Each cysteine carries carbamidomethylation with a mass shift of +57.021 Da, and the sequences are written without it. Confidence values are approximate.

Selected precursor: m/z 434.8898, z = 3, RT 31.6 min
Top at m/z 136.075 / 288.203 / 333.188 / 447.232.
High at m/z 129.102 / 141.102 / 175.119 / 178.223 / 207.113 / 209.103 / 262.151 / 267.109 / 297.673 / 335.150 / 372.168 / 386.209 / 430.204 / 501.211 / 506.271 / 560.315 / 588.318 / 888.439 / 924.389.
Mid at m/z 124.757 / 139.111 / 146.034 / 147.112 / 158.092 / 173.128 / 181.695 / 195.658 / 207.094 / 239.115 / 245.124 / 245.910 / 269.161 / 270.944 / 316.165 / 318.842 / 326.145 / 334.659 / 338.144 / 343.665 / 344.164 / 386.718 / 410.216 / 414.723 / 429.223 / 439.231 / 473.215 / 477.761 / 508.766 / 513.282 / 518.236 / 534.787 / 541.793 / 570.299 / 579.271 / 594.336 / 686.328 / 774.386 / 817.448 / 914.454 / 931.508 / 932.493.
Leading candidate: YAHEK[+114.0429]LNASR, probability 0.99
Mods: a diglycine remnant of ubiquitin on K5 | Theoretical neutral mass: 1301.6476 Da | Precursor mass error: -0.1 ppm | Intensity explained: 51% | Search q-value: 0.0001 | Protein match: Alanine--tRNA ligase, cytoplasmic (AARS1, P49588) | Neutral mass: 1301.648 Da
Fragment assignments:
- 136.075: Imm-Y
- 158.092: y1-NH3
- 175.119: y1
- 207.113: a2
- 209.103: int AH
- 239.115: int HE-CO
- 245.124: y2-NH3
- 262.151: y2
- 267.109: int HE
- 316.165: y3-NH3
- 333.188: y3
- 338.144: int AHE
- 372.168: b3
- 429.223: y4-H2O
- 430.204: y4-NH3
- 447.232: y4
- 473.215: a4
- 501.211: b4
- 534.787: y8++
- 560.315: y5
- 570.299: y9++
- 931.508: y7

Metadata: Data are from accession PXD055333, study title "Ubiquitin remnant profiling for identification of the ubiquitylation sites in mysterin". Organism(s): Homo sapiens. Sample conditions: strain: HEK293T; material: cells; genotype: mysterin RING finger and ATPase mutant (H4014N/K2426A/K2775A) overexpression; extract: K-ε-GG ubiquitin remnant peptide enrichment. Proteins were proteolysed with trypsin. Measured on Orbitrap Fusion Lumos (HCD).